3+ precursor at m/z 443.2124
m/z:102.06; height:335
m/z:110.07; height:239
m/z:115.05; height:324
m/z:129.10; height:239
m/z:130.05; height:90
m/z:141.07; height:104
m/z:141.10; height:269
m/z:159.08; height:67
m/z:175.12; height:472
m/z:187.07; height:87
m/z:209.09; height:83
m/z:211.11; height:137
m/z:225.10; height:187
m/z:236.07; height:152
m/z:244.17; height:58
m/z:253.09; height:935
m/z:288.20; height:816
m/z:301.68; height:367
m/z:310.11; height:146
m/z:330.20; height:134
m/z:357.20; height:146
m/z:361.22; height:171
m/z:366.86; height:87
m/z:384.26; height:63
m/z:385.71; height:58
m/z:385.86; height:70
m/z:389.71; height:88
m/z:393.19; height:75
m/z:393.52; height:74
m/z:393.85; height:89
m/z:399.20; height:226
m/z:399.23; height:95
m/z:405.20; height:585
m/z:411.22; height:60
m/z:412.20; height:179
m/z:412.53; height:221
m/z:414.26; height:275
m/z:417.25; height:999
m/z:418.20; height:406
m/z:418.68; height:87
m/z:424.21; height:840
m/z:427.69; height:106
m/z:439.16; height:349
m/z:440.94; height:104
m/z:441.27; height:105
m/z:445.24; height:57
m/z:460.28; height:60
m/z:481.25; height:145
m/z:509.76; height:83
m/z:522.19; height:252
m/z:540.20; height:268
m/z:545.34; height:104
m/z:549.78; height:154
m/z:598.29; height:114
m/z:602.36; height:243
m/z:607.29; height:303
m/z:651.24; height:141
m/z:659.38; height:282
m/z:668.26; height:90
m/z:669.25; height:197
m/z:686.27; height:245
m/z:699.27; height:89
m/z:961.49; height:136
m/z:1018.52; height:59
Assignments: 417.25 (y3) | 253.09 (b2) | 288.20 (y2) | 175.12 (y1) | 439.16 (b4) | 102.06 (immonium E) | 659.38 (y4) | 540.20 (b5) | 522.19 (b5-H2O) | 110.07 (immonium H) | 669.25 (b6) | 225.10 (a2) | 310.11 (b3) | 651.24 (b6-H2O) | 330.20 (y4++) | 598.29 (y9-NH3++) | 399.23 (y3-H2O) | 187.07 (int(GE)) | 509.76 (y7++) | 159.08 (int(GE-CO)) | 1018.52 (y7) | 385.71 (y5-H2O++) | 445.24 (y6++)
Call: DHGETEK(+114.04)EIR (prob. 99%)
Mods: a diglycine remnant of ubiquitin on K7 | Elemental formula: C53H86N18O22 | Calculated mass: 1326.6164 Da | Intensity explained: 46% | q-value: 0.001 | Source protein: Intermediate filament protein ifa-2 (mua-6, O02365) | Precursor neutral mass: 1326.615 Da | Residues the ladder does not order: D1-H2

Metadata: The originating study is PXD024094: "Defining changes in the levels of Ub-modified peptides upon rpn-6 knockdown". Taxon: Caenorhabditis elegans. Study of how proteasome loss changes ubiquitinated peptides in young adult Caenorhabditis elegans. Day-5 adult worms were fed control vector RNAi or rpn-6 RNAi, and diGly-modified peptides were enriched and quantified label-free. Experimental condition: material: whole worms; genotype: wild type; time: day 5 of adulthood; extract: diGly (K-ε-GG) peptide enrichment; treatment: vector RNAi (control). The proteins had been digested by trypsin. The peptide ions were fragmented by HCD; the mass spectrometer was Q Exactive HF.